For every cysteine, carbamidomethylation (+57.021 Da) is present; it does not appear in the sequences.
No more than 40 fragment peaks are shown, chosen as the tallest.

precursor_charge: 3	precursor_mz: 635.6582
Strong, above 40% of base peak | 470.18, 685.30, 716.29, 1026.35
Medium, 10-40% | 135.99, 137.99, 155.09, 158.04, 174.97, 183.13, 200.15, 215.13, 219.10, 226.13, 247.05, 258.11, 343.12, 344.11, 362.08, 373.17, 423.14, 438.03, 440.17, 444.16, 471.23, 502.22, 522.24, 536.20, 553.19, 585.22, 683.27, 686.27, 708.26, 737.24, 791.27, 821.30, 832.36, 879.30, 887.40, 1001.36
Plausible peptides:
1. VSHIVFM(+15.99)GM(+15.99)GEPLLNTK (high)
Modifications: oxidation on M7 and oxidation on M9
Error: -0.4 ppm
Bond coverage: 8 of 16
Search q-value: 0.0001
Source protein: Probable dual-specificity RNA methyltransferase RlmN (rlmN, Q110I1)
Species: Trichodesmium erythraeum
Residues the ladder does not order: V1-H3, M7-G8, M9-E11, P12-L13, N15-K17
Matched peaks: 362.08 = y3 +NTK, 685.30 = y6 +PLL, 343.12 = y6²⁺, 791.27 = y14²⁺, 219.10 = b4²⁺, 536.20 = b5 +V, 683.27 = b6 +F, 887.40 = b8 +M(+15.99)G, 444.16 = b8²⁺, 716.29 = b13²⁺, 344.11 = y3-H2O, 1001.36 = y9-NH3

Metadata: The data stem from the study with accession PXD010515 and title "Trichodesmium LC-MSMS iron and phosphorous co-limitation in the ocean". The biological source of the sample is Trichodesmium erythraeum IMS101. The protease here was trypsin. Data were collected on Orbitrap Fusion. Low-resolution MS/MS; allow 0.5 m/z on fragment masses.